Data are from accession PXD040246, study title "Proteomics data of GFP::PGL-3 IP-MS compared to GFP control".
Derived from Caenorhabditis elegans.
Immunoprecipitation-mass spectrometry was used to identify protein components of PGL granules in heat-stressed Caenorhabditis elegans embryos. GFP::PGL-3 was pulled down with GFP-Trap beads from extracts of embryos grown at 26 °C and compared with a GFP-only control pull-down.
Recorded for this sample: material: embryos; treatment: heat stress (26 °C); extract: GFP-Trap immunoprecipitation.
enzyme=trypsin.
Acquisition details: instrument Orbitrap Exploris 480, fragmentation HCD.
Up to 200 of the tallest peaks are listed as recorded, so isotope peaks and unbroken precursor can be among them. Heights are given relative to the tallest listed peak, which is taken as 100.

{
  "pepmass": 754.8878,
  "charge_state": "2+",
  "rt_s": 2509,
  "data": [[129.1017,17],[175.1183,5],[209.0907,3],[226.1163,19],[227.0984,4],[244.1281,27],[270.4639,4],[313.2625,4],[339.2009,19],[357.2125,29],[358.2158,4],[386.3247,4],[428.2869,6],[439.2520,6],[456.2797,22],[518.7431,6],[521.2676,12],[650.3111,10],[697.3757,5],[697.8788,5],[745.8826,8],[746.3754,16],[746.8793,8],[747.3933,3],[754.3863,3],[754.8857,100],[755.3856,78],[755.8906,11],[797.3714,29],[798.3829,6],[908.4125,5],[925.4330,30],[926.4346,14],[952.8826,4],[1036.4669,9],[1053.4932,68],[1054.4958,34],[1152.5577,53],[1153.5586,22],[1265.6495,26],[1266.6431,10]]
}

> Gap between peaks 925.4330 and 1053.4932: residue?
The gap comes to 128.0602. The residue that fits is glutamine (Q), residue mass 128.0586.

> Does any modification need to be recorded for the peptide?
No, there is none to report.

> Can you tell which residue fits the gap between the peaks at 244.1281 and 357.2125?
With a residue mass of 113.0841, leucine or isoleucine (L/I) matches the gap of 113.0844.

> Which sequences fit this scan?
1. DKLVQQFESASTR | 0.99

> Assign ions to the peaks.
175.1183 = y1, 521.2676 = y5, 650.3111 = y6, 797.3714 = y7, 925.4330 = y8, 1053.4932 = y9, 1152.5577 = y10, 1265.6495 = y11, 697.3757 = y12^2, 244.1281 = b2, 357.2125 = b3, 456.2797 = b4, 908.4125 = y8-17, 1036.4669 = y9-17, 518.7431 = y9-17^2, 226.1163 = b2-18, 227.0984 = b2-17, 339.2009 = b3-18, 439.2520 = b4-17, 428.2869 = a4, 745.8826 = precursor-18^2, 746.3754 = precursor-17^2, 754.8857 = precursor^2, 358.2158 = b3 isotope, 697.8788 = y12^2 isotope, 746.8793 = precursor-17^2 isotope, 755.3856 = precursor^2 isotope, 755.8906 = precursor^2 2nd isotope, 926.4346 = y8 isotope, 1054.4958 = y9 isotope, 1153.5586 = y10 isotope, 1266.6431 = y11 isotope

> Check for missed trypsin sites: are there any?
1 skipped, after K2.

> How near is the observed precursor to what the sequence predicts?
Theory gives m/z 754.8888; the error is then -1.3 ppm.